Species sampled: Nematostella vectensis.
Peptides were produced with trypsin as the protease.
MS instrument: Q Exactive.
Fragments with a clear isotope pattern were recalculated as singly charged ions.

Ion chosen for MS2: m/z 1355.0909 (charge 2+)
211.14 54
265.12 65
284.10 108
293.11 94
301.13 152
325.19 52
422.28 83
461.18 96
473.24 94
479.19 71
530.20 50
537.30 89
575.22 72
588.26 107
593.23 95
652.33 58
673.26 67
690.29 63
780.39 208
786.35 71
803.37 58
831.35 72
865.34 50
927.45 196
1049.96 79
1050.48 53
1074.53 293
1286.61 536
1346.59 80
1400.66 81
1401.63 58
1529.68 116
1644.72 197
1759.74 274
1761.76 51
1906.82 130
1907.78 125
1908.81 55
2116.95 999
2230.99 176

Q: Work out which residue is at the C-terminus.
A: K, that is, lysine.

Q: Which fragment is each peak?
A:
ion	m/z
y18	2116.95
y11	1286.61
y9	1074.53
y15	1759.74
y7	780.39
y14	1644.72
y8	927.45
y19	2230.99
internal WN	301.13
y16	1906.82
y13	1529.68
internal PLFDD	588.26
b3-H2O	461.18
b4	593.23
internal PLFD	473.24
b2	293.11
y4	537.30
y3	422.28
y12	1400.66
prec-NH3 2+	1346.59
y18-H2O 2+	1049.96
b4-H2O	575.22
b3	479.19
b6-NH3	786.35
b5-NH3	673.26
a2	265.12
b5	690.29
y5	652.33
b6	803.37
internal PL	211.14
y18-NH3 2+	1050.48
internal NPL	325.19

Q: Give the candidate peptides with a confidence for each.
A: EYWNPLFDDENPDFFGADDFKK
Estimated confidence: 99%
Alternative assignments: nothing close

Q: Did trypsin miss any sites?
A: Uncut after K21; total 1.

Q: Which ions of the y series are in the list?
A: y3, y4, y5, y7, y8, y9, y11, y12, y13, y14, y15, y16, y18 and y19.